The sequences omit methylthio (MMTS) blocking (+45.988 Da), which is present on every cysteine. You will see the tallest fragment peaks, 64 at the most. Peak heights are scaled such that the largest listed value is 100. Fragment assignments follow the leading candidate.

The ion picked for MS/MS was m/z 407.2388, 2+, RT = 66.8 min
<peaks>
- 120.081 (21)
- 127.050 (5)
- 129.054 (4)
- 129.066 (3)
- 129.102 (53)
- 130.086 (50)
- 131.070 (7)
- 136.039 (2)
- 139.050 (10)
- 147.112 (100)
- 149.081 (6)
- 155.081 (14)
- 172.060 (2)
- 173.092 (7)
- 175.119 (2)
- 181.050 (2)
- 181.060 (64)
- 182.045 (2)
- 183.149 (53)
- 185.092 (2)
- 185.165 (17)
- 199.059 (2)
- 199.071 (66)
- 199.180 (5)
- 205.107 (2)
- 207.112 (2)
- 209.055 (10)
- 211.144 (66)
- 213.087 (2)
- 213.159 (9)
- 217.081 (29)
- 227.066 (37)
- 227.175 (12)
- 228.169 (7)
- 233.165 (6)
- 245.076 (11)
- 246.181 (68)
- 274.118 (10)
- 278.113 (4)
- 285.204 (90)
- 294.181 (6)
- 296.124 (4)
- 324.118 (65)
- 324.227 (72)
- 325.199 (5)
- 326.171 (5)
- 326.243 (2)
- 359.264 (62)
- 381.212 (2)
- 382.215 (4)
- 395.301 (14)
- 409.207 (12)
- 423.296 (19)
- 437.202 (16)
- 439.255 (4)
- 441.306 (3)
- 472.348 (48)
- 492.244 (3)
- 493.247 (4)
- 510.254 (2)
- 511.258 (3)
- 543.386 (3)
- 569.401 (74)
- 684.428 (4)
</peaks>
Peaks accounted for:
147.112	y1+
246.181	y2+
359.264	y3+
472.348	y4+
569.401	y5+
285.204	y5++
684.428	y6+
245.076	b2+
129.102	y1-H2O+
130.086	y1-NH3+
228.169	y2-H2O+
227.066	b2-H2O+
324.118	b3-H2O+
437.202	b4-H2O+
217.081	a2+
183.149	int(PL-CO)
185.092	int(DP-CO)
185.165	int(LV-CO)
199.180	int(LL-CO)
211.144	int(PL)
213.087	int(DP)
213.159	int(LV)
227.175	int(LL)
324.227	int(PLL)
326.171	int(DPL)
326.243	int(LLV)
423.296	int(PLLV)
439.255	int(DPLL)
Hits:
- EDPLLVK | 99%
Mods: none; Chemical formula: C37H64N8O12; Precursor error: -1.6 ppm; Share of listed intensity explained: 75%; Bonds covered: 6 of 6; Organism: Marchantia polymorpha; Termini: one end was not made by the enzyme

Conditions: Organism: Marchantia polymorpha. The digestion used trypsin. Acquisition details: instrument Orbitrap Exploris 480, fragmentation HCD.